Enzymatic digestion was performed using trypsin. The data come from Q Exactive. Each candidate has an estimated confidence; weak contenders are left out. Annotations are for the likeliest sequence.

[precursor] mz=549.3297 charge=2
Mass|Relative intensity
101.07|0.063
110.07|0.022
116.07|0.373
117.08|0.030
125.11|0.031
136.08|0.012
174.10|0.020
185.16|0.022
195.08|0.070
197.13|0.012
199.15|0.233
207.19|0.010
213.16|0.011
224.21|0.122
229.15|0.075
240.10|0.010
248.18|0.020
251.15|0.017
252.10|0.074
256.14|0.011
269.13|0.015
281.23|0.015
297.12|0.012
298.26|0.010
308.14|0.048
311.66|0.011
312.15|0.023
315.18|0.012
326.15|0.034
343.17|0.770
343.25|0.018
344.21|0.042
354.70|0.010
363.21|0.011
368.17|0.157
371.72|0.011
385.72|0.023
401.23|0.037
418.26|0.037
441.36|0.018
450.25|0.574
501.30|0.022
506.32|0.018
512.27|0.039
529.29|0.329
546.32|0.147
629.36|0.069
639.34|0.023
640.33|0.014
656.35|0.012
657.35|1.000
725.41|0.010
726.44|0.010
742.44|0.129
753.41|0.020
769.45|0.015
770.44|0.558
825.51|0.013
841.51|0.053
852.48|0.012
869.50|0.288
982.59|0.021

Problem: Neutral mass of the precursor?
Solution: With 1.00728 as the proton mass, (m/z − 1.00728) × 2 = 1096.645 Da.

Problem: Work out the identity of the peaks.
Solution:
- 116.07: y1
- 229.15: y2
- 344.21: b1
- 401.23: b2
- 529.29: b3
- 657.35: b4
- 770.44: b5
- 869.50: b6
- 982.59: b7
- 512.27: b3-NH3
- 639.34: b4-H2O
- 640.33: b4-NH3
- 753.41: b5-NH3
- 852.48: b6-NH3
- 501.30: a3
- 629.36: a4
- 742.44: a5
- 841.51: a6
- 185.16: int(IV-CO)
- 213.16: int(IV)
- 101.07: imm. Q

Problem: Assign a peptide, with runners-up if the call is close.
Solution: (+229.16)-NGQQIVIP
Chance of being right: 99%

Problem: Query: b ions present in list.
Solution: b1, b2, b3, b4, b5, b6 and b7.